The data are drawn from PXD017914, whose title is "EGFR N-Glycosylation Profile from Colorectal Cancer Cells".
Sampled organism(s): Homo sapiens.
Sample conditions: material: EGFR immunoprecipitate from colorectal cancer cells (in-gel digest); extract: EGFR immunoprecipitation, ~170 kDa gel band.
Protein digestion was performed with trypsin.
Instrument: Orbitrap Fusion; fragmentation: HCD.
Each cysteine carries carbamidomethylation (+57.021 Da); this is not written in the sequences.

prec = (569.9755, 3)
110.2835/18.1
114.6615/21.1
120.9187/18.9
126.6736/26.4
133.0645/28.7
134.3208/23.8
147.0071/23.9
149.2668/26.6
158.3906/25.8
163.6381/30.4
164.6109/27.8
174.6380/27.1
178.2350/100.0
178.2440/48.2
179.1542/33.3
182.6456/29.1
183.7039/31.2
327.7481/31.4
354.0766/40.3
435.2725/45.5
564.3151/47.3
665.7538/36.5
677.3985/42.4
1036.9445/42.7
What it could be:
1. MSQEKQVTVLELFR - possible
Observed mass: 1706.905 Da
What each peak is: 435.2725 -> y_3; 564.3151 -> y_4; 677.3985 -> y_5